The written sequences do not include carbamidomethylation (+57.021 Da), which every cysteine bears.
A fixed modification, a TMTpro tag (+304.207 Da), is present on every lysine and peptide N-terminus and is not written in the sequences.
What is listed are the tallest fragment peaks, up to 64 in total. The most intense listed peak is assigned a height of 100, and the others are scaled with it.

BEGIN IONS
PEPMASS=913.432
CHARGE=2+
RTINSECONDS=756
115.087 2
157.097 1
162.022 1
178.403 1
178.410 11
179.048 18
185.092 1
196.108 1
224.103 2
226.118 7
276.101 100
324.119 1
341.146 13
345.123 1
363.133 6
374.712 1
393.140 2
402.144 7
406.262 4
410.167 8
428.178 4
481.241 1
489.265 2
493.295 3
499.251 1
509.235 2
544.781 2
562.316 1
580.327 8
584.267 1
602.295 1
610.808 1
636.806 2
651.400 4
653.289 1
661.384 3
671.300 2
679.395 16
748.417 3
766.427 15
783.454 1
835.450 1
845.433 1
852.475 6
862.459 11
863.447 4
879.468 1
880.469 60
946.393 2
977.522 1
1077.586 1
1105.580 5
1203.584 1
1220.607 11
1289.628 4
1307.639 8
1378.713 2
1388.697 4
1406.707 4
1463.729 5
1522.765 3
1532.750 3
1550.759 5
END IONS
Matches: {"TSSVSNPQDSVGSPC": "secure, 99%"}
Elemental formula: C67[13C]7H121N19[15N]2O30S | Monoisotopic mass: 1824.8484 Da | Explained intensity: 88% | From protein: Paxillin (PXN, P49023) | Precursor neutral mass: 1824.849 Da
Matched peaks:
157.10,internal VG
179.05,y1
185.09,internal SP
226.12,internal PQ
276.10,y2
341.15,internal PQD
345.12,y3-18
363.13,y3
402.14,y4-18
406.26,b1
428.18,internal PQDS
493.30,b2
562.32,b3-18
580.33,b3
584.27,internal PQDSVG
651.40,a4
661.38,b4-18
679.40,b4
748.42,b5-18
766.43,b5
852.48,a6
862.46,b6-18
863.45,b6-17
880.47,b6
946.39,y9
977.52,b7
1077.59,a8
1105.58,b8
1203.58,b9-17
1220.61,b9
1289.63,b10-18
1307.64,b10
1378.71,a11
1388.70,b11-18
1406.71,b11
1463.73,b12
1522.77,a13
1532.75,b13-18
1550.76,b13

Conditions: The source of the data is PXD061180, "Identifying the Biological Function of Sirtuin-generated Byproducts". Material from Homo sapiens was analysed. Sample details: strain: HCT116; material: cell lysate; extract: soluble fraction after 48-58 °C heat gradient; multiplexed treatments: water control, O-acetyl-ADP-ribose, ADP-ribose, nicotinamide, NAD, AMP (1 mM each). Proteins were cut into peptides with trypsin. These are HCD spectra acquired on Orbitrap Fusion Lumos.